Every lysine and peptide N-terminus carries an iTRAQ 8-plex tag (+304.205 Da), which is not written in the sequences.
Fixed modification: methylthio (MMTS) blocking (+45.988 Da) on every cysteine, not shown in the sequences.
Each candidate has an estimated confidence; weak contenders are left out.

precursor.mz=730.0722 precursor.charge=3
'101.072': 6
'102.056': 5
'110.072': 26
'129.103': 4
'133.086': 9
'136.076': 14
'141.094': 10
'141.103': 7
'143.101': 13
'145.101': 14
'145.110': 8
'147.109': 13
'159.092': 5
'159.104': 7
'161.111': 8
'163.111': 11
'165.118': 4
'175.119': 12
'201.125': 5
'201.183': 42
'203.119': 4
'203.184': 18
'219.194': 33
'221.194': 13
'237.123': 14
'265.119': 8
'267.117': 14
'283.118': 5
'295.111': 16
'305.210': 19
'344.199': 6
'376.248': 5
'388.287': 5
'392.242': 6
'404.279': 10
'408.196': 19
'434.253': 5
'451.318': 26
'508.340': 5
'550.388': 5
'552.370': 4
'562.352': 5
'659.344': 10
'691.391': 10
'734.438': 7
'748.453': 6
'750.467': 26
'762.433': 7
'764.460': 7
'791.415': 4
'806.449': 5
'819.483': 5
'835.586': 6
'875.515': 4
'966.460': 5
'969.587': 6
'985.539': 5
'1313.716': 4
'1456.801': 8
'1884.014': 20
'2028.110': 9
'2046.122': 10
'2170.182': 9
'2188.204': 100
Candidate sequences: {"SLADAINTEFKNTR": "moderate"}
Peak assignments: 175.119 y1; 691.391 b4; 734.438 a5; 762.433 b5; 969.587 y5; 392.242 b1; 102.056 immonium E; 875.515 b6; 1313.716 y8

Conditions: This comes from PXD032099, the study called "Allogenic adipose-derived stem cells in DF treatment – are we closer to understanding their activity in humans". Source species: Homo sapiens. Protease for the digest: trypsin. MS used: Q Exactive. Fragments with a clear isotope pattern were recalculated as singly charged ions.